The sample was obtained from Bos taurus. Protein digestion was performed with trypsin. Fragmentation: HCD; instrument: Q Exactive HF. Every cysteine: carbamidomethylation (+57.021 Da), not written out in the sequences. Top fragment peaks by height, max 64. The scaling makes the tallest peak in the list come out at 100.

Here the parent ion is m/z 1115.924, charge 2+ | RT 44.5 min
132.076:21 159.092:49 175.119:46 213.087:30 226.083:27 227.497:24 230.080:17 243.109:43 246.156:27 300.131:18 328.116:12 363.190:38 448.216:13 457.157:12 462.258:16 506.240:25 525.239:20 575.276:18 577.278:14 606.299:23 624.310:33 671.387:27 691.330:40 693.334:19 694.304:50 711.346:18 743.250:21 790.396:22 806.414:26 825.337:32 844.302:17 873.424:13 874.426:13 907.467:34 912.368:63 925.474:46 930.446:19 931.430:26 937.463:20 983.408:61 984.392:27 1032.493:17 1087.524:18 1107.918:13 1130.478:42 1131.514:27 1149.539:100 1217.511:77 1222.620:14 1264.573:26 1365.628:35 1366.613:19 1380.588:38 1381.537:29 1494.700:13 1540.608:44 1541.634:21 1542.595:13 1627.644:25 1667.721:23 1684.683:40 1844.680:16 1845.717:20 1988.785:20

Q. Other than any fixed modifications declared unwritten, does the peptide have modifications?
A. None to report.

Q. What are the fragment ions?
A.
  175.119 y1
  226.083 b2-NH3
  243.109 b2
  246.156 y2
  300.131 b3
  506.240 y4
  694.304 y6
  825.337 y7
  912.368 y8
  983.408 y9
  1130.478 y10
  1217.511 y11
  1380.588 y12
  1540.608 y13
  1627.644 y14
  1684.683 y15
  1844.680 y16

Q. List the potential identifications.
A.
- NQGSCGSCYSFASMGMMEAR | 0.99
Likely co-fragmented peptide: ASAGHTVSITPDDGGADDWETDPDFVNDVSEK, 3+, precursor 1116.50. Ions: y3 363.190, y4 462.258, b6 525.239, b7 624.310, y6 691.330, b8 711.346, y7 790.396, b10 925.474, y8 937.463, y10 1149.539, y11 1264.573, b18 1667.721